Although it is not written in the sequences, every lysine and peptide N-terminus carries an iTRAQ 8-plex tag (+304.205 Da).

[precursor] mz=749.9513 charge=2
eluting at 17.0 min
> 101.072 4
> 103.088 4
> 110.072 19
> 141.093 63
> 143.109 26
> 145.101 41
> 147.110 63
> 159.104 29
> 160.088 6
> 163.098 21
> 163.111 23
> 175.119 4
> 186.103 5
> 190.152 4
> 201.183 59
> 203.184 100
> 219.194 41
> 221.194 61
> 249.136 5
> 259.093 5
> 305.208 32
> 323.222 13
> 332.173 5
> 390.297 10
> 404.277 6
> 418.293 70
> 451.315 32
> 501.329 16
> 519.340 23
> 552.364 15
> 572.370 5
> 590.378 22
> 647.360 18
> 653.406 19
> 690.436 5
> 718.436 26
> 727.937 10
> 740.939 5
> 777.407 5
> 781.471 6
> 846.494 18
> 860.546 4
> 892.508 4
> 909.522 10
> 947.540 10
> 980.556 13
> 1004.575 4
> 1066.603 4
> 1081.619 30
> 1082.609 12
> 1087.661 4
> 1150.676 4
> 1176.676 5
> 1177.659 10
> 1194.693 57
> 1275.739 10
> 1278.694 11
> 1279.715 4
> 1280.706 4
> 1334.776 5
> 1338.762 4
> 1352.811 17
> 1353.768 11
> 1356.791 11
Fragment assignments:
- 451.315: y1
- 552.364: y2
- 653.406: y3
- 781.471: y4
- 909.522: y5
- 980.556: y6
- 1081.619: y7
- 418.293: b1
- 519.340: b2
- 590.378: b3
- 718.436: b4
- 846.494: b5
- 947.540: b6
- 892.508: y5-NH3
- 501.329: b2-H2O
- 572.370: b3-H2O
- 390.297: a1
- 690.436: a4
- 740.939: p-H2O++
- 101.072: Q immonium
- 305.208: tag ion
Sequence: LTAQQTTK
Match probability: 99%
Runners-up: nothing close
Modified residues: only the fixed ones; Formula: C51[13C]14H115N17[15N]2O20; Calculated monoisotopic mass: 1497.8976 Da; Mass error: -6.4 ppm; Matched intensity: 32%; Bond coverage: 7 of 7; Precursor neutral mass: 1497.888 Da; Peptide ends: one end was not made by the enzyme

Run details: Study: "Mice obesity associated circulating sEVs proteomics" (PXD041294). Sample details: organism: Mus musculus; strain: C57BL/6; material: circulating small extracellular vesicles from blood; extract: ultracentrifugation-purified small extracellular vesicles, tryptic peptides; diet: control diet and high fat diet samples mixed (iTRAQ). Proteins were digested with trypsin. Analysis was carried out on Q Exactive.